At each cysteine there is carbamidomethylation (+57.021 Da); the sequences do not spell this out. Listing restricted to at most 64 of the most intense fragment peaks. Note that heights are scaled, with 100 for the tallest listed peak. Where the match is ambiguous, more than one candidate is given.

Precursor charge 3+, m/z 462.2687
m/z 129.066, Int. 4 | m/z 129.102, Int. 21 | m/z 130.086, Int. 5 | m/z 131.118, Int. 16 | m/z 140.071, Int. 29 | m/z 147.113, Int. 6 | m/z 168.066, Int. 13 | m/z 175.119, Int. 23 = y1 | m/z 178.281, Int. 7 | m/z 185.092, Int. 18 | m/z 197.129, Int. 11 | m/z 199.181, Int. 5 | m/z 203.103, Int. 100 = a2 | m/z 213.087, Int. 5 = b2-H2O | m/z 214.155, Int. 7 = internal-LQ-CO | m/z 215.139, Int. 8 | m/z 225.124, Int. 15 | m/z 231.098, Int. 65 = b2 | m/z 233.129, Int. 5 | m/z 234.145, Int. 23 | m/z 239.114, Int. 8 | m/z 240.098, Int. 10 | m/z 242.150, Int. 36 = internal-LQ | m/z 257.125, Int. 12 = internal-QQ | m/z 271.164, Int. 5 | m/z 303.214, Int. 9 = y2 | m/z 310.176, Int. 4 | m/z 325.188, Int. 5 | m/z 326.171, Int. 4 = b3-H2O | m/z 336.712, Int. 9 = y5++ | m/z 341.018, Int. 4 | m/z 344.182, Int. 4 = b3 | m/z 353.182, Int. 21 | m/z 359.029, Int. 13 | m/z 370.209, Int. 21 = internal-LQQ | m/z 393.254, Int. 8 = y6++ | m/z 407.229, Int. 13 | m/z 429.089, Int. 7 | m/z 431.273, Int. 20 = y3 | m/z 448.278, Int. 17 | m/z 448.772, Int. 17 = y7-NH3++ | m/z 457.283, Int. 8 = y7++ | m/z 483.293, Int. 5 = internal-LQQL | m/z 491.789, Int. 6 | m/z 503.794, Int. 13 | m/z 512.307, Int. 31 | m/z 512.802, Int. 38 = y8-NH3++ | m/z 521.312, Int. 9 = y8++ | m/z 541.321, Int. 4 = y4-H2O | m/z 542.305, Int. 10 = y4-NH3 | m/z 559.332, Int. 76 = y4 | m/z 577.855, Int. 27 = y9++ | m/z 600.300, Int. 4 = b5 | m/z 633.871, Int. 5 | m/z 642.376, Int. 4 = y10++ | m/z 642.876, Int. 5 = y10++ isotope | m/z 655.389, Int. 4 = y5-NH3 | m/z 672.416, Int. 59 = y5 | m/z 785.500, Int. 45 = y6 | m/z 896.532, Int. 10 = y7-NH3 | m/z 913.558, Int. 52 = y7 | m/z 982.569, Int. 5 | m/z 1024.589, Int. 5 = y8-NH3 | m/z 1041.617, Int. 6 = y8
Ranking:
  TELQQLIQQKR	0.99
Modifications: none; Chemical formula: C59H105N19O19; Theoretical neutral mass: 1383.7834 Da; Share of listed intensity explained: 67%; Cleavages seen: 10 of 10; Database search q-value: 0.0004; Protein: Phosphoinositide 3-kinase regulatory subunit 4 (PIK3R4, Q99570); Taxon: Homo sapiens; Precursor neutral mass: 1383.784 Da; Order taken from the database: none

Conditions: Taxon: Homo sapiens. Conditions of this sample: material: SDS-PAGE gel band of crosslinked product (~126 kDa); treatment: crosslinking with Rab5a(Q79L)-GTP carrying BrCO6K at position 84; crosslinking partner: VPS34 complex II. Digestion: trypsin. Spectrometer: Orbitrap Fusion Lumos.